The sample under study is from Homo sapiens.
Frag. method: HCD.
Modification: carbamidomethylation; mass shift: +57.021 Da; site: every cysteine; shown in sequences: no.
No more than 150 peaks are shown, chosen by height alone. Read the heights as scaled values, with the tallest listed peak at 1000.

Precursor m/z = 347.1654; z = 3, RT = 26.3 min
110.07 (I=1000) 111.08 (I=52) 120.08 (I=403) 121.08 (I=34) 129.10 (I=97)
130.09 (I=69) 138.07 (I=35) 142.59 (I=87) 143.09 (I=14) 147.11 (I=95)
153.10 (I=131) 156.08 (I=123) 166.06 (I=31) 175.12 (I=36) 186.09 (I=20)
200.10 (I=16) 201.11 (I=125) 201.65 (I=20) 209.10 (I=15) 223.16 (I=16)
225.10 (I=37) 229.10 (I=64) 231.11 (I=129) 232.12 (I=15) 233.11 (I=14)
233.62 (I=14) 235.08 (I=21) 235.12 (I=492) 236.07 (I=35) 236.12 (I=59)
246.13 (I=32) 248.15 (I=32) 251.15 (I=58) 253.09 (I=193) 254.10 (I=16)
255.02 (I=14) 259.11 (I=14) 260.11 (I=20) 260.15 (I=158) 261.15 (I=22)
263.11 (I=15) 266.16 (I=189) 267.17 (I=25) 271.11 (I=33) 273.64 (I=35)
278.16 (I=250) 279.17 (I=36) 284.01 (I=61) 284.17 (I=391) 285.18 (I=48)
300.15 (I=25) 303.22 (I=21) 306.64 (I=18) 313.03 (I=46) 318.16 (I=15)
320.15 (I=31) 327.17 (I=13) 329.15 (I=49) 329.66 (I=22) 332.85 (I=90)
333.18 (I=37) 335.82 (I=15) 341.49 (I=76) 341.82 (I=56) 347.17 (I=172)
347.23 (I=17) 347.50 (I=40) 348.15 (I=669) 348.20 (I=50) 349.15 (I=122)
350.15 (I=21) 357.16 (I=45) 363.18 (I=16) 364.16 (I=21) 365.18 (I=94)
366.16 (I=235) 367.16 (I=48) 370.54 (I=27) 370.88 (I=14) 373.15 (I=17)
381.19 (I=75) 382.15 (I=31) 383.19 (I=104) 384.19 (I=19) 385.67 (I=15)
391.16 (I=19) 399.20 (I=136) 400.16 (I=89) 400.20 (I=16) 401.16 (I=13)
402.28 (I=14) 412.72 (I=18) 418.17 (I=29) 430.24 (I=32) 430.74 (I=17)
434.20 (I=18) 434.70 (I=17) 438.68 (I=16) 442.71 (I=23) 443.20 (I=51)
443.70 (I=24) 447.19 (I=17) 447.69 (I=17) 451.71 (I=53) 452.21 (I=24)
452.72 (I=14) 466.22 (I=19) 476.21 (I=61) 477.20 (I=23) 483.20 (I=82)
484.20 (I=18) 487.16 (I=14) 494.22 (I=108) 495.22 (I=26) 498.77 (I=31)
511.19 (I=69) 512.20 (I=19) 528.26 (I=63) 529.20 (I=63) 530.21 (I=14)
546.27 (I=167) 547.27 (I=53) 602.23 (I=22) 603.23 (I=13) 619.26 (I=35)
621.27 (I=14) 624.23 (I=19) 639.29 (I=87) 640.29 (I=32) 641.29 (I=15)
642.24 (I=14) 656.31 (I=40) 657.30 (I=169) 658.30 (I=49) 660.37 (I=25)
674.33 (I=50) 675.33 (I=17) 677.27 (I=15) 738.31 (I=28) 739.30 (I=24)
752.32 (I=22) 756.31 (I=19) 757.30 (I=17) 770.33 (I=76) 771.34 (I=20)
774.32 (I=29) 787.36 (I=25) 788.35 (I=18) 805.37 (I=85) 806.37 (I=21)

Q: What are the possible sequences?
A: HPMQFDHK
Estimated confidence: almost certain, 99%

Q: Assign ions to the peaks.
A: 147.11 y1 | 284.17 y2 | 142.59 y2^2+ | 399.20 y3 | 200.10 y3^2+ | 546.27 y4 | 273.64 y4^2+ | 674.33 y5 | 805.37 y6 | 451.71 y7^2+ | 235.12 b2 | 366.16 b3 | 494.22 b4 | 641.29 b5 | 756.31 b6 | 447.19 b7^2+ | 129.10 y1-H2O | 130.09 y1-NH3 | 266.16 y2-H2O | 381.19 y3-H2O | 528.26 y4-H2O | 656.31 y5-H2O | 657.30 y5-NH3 | 329.15 y5-NH3^2+ | 787.36 y6-H2O | 788.35 y6-NH3 | 442.71 y7-H2O^2+ | 443.20 y7-NH3^2+ | 476.21 b4-H2O | 738.31 b6-H2O | 438.68 b7-NH3^2+ | 341.49 p-NH3^3+ | 347.17 p^3+ | 201.11 internal-PM-CO | 225.10 internal-DH-CO | 229.10 internal-PM | 253.09 internal-DH | 260.11 internal-MQ | 357.16 internal-PMQ | 391.16 internal-QFD | 400.16 internal-FDH | 619.26 internal-PMQFD | 110.07 immonium H | 120.08 immonium F | 111.08 immonium H 13C | 121.08 immonium F 13C | 143.09 y2^2+ 13C | 236.12 b2 13C | 254.10 internal-DH 13C | 267.17 y2-H2O 13C | 285.18 y2 13C | 329.66 y5-NH3^2+ 13C | 341.82 p-NH3^3+ 13C | 347.50 p^3+ 13C | 367.16 b3 13C | 400.20 y3 13C | 401.16 internal-FDH 13C | 443.70 y7-NH3^2+ 13C | 452.21 y7^2+ 13C | 452.72 y7^2+ 13C2 | 495.22 b4 13C | 547.27 y4 13C | 658.30 y5-NH3 13C | 675.33 y5 13C | 739.30 b6-H2O 13C | 806.37 y6 13C